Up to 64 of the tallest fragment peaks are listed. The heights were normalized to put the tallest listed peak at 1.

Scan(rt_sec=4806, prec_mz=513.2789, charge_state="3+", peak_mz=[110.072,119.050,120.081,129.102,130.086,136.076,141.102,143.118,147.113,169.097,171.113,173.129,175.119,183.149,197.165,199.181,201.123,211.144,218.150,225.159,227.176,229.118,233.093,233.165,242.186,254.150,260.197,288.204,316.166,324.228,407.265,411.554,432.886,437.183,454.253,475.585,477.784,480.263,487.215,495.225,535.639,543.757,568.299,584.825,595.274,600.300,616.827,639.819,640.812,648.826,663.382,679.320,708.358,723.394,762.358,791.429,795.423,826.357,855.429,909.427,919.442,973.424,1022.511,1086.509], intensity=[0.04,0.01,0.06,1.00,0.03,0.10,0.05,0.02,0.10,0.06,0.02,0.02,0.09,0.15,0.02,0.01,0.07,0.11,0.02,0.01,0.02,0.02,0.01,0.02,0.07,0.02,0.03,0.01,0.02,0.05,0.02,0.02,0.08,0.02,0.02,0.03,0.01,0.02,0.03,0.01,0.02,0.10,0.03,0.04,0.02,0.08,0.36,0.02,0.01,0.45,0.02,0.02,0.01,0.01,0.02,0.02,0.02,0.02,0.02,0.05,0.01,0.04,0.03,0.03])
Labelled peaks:
175.119,y1+
437.183,y3+
679.320,y5+
826.357,y6+
973.424,y7+
487.215,y7++
1086.509,y8+
543.757,y8++
600.300,y9++
648.826,y10++
432.886,y10+++
475.585,y11+++
242.186,b2+
762.358,y6-CH4SO+
909.427,y7-CH4SO+
1022.511,y8-CH4SO+
568.299,y9-CH4SO++
616.827,y10-CH4SO++
639.819,y10-H2O++
225.159,b2-NH3+
218.150,b4-NH3++
324.228,internal PIL
120.081,Imm-F
Top candidate: IKPILFM(+15.99)NKM(+15.99)DR (confidence 99%)
Mods: oxidation on M7 and oxidation on M10 | Molecular formula: C68H116N18O18S2 | Monoisotopic mass: 1536.8156 Da | Precursor mass error: -0.5 ppm | Share of listed intensity explained: 43% | Observed mass: 1536.815 Da

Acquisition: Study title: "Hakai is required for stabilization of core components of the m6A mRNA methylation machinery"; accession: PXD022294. In terms of species, the sample is from Drosophila melanogaster. Experimental condition: strain: S2R+; material: cells; genotype: control knockdown (lacZ dsRNA). Proteins were proteolysed with trypsin. Instrument used: Q Exactive Plus. Fragmentation used: HCD.